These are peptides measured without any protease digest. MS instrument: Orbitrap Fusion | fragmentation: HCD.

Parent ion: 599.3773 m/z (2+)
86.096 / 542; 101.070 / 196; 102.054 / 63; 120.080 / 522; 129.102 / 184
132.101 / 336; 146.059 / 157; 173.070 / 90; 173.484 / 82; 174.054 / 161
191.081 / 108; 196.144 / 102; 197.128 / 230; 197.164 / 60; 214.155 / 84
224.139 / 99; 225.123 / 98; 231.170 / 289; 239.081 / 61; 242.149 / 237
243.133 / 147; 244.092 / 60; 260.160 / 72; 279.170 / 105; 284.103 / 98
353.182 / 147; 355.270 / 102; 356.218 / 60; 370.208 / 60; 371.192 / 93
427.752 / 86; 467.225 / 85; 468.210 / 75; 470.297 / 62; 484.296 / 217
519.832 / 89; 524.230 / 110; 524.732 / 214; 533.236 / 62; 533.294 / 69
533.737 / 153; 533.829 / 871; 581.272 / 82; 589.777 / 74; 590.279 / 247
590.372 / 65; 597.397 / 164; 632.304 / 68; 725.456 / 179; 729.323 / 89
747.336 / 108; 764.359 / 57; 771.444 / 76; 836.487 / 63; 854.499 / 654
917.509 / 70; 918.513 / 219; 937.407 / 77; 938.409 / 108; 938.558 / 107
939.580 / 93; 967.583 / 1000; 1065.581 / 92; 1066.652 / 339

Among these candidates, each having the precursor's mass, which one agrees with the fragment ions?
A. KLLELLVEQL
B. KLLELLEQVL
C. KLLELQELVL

C
Count of matched b and y ions: 6 for A, 8 for B and 11 for C.

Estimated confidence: 0.99
Peak identities: [(86.10, "imm(L/I)"), (101.07, "imm(Q)"), (102.05, "imm(E)"), (132.10, "y1"), (214.16, "int(LQ-CO)"), (225.12, "int(LE-H2O)"), (231.17, "y2"), (242.15, "int(LQ)"), (243.13, "int(LE)"), (353.18, "int(ELQ-H2O)"), (355.27, "b3"), (356.22, "int(LLE)"), (371.19, "int(ELQ)"), (427.75, "b7(2+)"), (484.30, "b8(2+)"), (533.83, "b9(2+)"), (590.37, "precursor-H2O(2+)"), (597.40, "b5"), (725.46, "b6"), (836.49, "b7-H2O"), (854.50, "b7"), (938.56, "y8-H2O"), (967.58, "b8"), (1066.65, "b9")]